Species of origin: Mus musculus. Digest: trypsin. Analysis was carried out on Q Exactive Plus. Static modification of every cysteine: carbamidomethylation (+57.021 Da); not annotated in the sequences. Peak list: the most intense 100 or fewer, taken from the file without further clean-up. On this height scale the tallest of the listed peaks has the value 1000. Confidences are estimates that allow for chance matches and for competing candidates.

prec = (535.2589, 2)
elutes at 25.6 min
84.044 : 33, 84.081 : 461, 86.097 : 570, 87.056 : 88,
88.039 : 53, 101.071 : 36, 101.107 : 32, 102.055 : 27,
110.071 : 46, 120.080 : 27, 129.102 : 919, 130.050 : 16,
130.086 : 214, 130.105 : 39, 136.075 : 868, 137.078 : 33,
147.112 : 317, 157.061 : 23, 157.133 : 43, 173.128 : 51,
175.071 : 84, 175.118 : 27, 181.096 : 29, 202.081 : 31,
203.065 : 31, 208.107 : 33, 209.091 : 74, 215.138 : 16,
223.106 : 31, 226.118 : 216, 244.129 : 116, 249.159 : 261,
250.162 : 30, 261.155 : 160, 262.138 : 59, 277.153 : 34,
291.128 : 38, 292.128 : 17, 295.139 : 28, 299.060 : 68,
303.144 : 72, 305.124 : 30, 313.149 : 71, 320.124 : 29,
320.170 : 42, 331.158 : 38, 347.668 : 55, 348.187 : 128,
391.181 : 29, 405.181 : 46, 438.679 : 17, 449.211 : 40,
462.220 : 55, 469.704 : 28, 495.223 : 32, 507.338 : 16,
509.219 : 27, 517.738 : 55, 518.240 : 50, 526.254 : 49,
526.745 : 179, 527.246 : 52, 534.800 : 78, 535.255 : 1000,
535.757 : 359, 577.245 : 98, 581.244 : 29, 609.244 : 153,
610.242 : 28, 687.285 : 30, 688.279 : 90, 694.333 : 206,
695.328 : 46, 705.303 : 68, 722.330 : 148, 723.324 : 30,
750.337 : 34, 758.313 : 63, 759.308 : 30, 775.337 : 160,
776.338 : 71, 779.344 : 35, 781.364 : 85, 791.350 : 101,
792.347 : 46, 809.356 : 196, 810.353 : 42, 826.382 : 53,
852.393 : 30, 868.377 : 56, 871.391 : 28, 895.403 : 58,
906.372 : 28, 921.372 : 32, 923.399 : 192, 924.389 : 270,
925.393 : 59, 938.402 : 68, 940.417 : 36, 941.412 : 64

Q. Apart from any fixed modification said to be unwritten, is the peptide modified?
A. None to report.

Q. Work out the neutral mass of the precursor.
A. A neutral mass of 1068.503 Da follows from (m/z − 1.00728) × 2.

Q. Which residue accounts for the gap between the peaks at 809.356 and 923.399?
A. The step is 114.043; asparagine (N) has residue mass 114.043 and matches it.

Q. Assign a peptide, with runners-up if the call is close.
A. YRECLSNK
Chance of being right: 99%
Also possible: nothing close

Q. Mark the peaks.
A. E-H2O immonium (84.044), K-NH3 immonium (84.081), L/I immonium (86.097), N immonium (87.056), K immonium (101.107), E immonium (102.055), y1-H2O+ (129.102), y1-NH3+ (130.086), y1-H2O+ iso1 (130.105), Y immonium (136.075), Y immonium iso1 (137.078), y1+ (147.112), int. SN (202.081), y2-NH3+ (244.129), y2+ (261.155), b2-NH3+ (303.144), b4++ (305.124), b2+ (320.170), y3-NH3+ (331.158), y3+ (348.187), b6++ (405.181), b3+ (449.211), precursor-H2O++ (526.254), precursor-NH3++ (526.745), precursor-NH3++ iso1 (527.246), precursor++ (535.255), precursor++ iso1 (535.757), a4+ (581.244), b4+ (609.244), b4+ iso1 (610.242), a5+ (694.333), b5-NH3+ (705.303), b5+ (722.330), y6+ (750.337), a6+ (781.364), b6-H2O+ (791.350), b6-H2O+ iso1 (792.347), b6+ (809.356), b6+ iso1 (810.353), a7+ (895.403), b7-NH3+ (906.372), b7+ (923.399)

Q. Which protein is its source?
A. THO complex subunit 5 homolog (Thoc5, Q8BKT7), residues 205 to 212.

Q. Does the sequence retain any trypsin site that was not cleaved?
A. Yes: after R2 (1 in all).

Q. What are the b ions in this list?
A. b2, b3, b4, b5, b6 and b7.